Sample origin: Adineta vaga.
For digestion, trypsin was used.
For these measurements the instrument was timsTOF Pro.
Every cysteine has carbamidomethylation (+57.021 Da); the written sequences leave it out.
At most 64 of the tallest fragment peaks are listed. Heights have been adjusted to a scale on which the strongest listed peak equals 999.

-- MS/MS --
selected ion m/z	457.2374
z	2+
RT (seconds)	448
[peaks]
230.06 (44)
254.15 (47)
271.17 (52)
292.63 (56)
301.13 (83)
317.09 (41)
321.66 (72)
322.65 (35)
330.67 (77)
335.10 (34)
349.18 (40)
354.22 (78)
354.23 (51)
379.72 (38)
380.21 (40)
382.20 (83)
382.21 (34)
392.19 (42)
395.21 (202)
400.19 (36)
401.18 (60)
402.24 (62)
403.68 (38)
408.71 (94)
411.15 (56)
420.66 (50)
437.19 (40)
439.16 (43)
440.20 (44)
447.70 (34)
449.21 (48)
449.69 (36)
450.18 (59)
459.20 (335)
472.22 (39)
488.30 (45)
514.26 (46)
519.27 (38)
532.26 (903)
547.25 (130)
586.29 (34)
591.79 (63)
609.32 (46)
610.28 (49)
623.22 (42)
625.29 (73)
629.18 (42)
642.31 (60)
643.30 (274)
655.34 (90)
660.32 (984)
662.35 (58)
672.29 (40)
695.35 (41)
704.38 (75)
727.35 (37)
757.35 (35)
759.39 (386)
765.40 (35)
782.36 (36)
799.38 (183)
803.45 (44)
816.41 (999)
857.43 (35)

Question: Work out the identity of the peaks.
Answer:
- 254.15: b3+
- 301.13: internal HY
- 330.67: y5++
- 354.22: a4+
- 380.21: y6++
- 382.21: b4+
- 395.21: y3+
- 400.19: y7-NH3++
- 408.71: y7++
- 519.27: b5+
- 532.26: y4+
- 643.30: y5-NH3+
- 660.32: y5+
- 759.39: y6+
- 799.38: y7-NH3+
- 816.41: y7+

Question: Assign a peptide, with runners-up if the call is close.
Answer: PGVQHYGR, firm, 98%

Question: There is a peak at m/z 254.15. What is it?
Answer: For m/z 254.15, the assignment is b3+: the first 3 residues (PGV), charge 1+.

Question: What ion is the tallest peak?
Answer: The peak at m/z 816.41 is the ion y7+, which here means the last 7 residues (GVQHYGR), charge 1+.

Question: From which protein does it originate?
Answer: VWFA domain-containing protein (EDS130_LOCUS24032, A0A814UL83, Adineta ricciae), residues 744 to 751 (shared; other genes: 3).